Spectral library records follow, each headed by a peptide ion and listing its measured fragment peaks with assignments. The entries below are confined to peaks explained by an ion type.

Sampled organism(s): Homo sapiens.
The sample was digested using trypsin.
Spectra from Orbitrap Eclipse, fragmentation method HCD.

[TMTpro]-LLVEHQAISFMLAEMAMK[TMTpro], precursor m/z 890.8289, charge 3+
110.071 34% <H immonium>
120.080 7% <F immonium>
200.102 5% <internal QA>
266.124 9% <internal HQ>
305.214 8% <cleaved tag>
390.303 6% <a1>
395.165 4% <internal EHQ>
418.298 23% <b1>
448.780 48% <b5^2>
451.320 33% <y1>
503.804 6% <b6-H2O^2>
512.809 100% <b6^2>
531.383 33% <b2>
539.319 4% <b7-H2O^2>
548.328 93% <b7^2>
582.361 27% <y2>
604.870 40% <b8^2>
630.451 34% <b3>
639.380 54% <b9-H2O^2>
648.386 14% <b9^2>
653.397 28% <y3>
712.914 22% <b10-H2O^2>
731.499 7% <a4>
759.493 95% <b4>
784.438 23% <y4>
787.438 6% <b11^2>
843.985 5% <b12^2>
868.556 5% <a5>
896.552 30% <b5>
913.481 10% <y5>
984.516 16% <y6>
1024.612 6% <b6>
1095.647 6% <b7>
Reliability: very strong

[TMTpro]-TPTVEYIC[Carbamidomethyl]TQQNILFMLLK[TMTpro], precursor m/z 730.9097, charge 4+
120.080 21% <F immonium>
136.075 50% <Y immonium>
200.139 3% <internal NI-CO>
228.134 4% <internal NI>
230.113 5% <internal TQ>
233.164 3% <internal LF-CO>
243.108 6% <internal QN>
251.121 5% <internal FM-CO>
257.124 3% <internal QQ>
261.159 3% <internal LF>
279.115 4% <internal FM>
305.214 8% <cleaved tag>
356.192 5% <internal QNI>
358.172 3% <internal TQQ>
372.133 3% <internal C[Carbamidomethyl]TQ-H2O>
390.144 5% <internal C[Carbamidomethyl]TQ>
392.199 3% <internal LFM>
406.262 40% <b1>
427.218 3% <internal PTVE>
451.320 76% <y1>
472.215 3% <internal TQQN>
518.202 4% <internal C[Carbamidomethyl]TQQ>
564.404 62% <y2>
576.367 3% <a3>
586.352 20% <b3-H2O>
604.362 33% <b3>
675.435 6% <a4>
677.488 26% <y3>
685.420 4% <b4-H2O>
703.430 33% <b4>
804.478 6% <a5>
808.528 15% <y4>
832.473 100% <b5>
955.596 13% <y5>
967.540 7% <a6>
995.536 44% <b6>
1068.678 6% <y6>
1108.619 32% <b7>
1268.650 7% <b8>
1369.696 3% <b9>
Reliability: very strong